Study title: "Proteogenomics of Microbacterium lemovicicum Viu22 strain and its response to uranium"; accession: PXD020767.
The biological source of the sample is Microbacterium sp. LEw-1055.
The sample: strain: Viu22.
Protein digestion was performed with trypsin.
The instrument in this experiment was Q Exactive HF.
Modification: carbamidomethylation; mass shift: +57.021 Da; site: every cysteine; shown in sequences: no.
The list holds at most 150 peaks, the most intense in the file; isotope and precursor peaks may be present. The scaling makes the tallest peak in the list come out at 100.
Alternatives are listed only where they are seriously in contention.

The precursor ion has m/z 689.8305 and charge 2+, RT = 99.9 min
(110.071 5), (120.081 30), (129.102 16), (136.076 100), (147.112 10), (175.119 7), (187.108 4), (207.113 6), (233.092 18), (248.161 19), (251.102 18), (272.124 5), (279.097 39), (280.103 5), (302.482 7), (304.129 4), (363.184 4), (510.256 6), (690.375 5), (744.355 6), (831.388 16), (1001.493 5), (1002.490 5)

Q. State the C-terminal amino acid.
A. The residue is lysine (K).

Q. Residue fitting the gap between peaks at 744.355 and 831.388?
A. The distance between the peaks is 87.033, which fits the residue mass of serine (S), 87.032.

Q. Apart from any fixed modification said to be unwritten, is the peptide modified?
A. No, nothing to report.

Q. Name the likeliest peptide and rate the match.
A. YDVGLSSFFDTK (secure, 99%)

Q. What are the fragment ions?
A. 136.076 -> imm(Y), 279.097 -> b2, 120.081 -> imm(F), 248.161 -> y2, 251.102 -> a2, 129.102 -> y1-18, 831.388 -> y7, 147.112 -> y1, 510.256 -> y4, 744.355 -> y6, 1001.493 -> y9, 272.124 -> int(DVG), 280.103 -> b2+i, 1002.490 -> y9+i, 363.184 -> y3

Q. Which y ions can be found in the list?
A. y1, y2, y3, y4, y6, y7 and y9.